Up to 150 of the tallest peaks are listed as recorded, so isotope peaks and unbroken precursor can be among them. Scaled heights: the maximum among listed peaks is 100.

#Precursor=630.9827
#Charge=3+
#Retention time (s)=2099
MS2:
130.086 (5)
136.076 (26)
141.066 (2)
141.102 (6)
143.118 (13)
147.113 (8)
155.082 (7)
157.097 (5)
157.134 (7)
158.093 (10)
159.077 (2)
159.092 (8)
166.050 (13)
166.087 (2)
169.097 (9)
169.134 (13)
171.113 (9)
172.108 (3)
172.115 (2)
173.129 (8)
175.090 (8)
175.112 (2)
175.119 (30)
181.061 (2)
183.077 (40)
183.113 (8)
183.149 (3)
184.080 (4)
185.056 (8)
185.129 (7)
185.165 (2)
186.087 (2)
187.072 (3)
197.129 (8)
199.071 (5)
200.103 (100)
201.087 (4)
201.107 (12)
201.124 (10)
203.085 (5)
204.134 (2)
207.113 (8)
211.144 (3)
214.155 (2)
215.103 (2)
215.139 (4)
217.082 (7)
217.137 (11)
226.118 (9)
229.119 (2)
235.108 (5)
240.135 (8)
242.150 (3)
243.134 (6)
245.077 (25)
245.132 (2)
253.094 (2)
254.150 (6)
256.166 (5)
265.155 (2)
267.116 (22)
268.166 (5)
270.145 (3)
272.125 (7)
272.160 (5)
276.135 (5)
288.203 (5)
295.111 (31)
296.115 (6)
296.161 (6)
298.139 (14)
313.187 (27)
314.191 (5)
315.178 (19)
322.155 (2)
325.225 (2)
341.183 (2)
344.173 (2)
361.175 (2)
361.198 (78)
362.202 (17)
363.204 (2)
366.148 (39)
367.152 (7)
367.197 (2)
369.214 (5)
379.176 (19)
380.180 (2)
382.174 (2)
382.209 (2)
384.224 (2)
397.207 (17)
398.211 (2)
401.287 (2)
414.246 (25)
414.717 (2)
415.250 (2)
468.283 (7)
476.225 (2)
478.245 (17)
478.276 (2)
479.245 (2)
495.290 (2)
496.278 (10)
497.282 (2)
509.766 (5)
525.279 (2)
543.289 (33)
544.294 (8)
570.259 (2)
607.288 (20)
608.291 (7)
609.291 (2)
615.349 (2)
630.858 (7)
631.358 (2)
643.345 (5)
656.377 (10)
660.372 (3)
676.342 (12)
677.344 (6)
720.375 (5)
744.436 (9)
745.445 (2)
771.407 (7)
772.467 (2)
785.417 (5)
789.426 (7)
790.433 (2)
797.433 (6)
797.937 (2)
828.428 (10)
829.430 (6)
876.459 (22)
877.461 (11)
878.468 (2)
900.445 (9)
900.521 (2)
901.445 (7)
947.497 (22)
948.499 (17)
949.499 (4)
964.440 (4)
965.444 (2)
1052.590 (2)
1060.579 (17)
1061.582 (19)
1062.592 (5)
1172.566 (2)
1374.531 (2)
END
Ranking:
1) VPAEVFQGVDEIEVGM[Oxidation]R 99%
Formula: C82H131N21O28S
Calculated monoisotopic mass: 1889.9193 Da
Bonds covered: 14 of 16
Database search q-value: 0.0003
Measured neutral mass: 1889.926 Da
Order taken from the database: V1-P2, D10-E11
Annotated peaks: y5-CH4SO at 543.289; y1 at 175.119; y4-CH4SO at 414.246; y5 at 607.288; y3-CH4SO at 315.178; y3 at 379.176; b4 at 397.207; y4 at 478.245; a2 at 169.134; y6-CH4SO at 656.377; y1-NH3 at 158.093; b8 at 828.428; b5 at 496.278; y8-CH4SO at 900.445; y5-CH4SO+i at 544.294; b2 at 197.129; b7 at 771.407; y8-CH4SO+i at 901.445; a5 at 468.283; y5+i at 608.291; b8+i at 829.430; a4 at 369.214; b3 at 268.166; y7-CH4SO at 785.417; b6 at 643.345; y6 at 720.375; y8 at 964.440; y4+i at 479.245; y3+i at 380.180; b5+i at 497.282; b4+i at 398.211; y4-CH4SO+i at 415.250; a6 at 615.349; y8+i at 965.444; y5+2i at 609.291; y2 at 322.155
Looks chimeric with: AQLASLSLDWR (2+, m/z 630.34): b2 at 200.103; b3 at 313.187; y2 at 361.198; b4 at 384.224; y3 at 476.225; y5 at 676.342; y6 at 789.426; y7 at 876.459; y8 at 947.497; y9 at 1060.579

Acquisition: Organism of origin: Vibrio anguillarum. Cleaved with trypsin. The mass spectrometer used was Q Exactive, with HCD as the fragmentation method.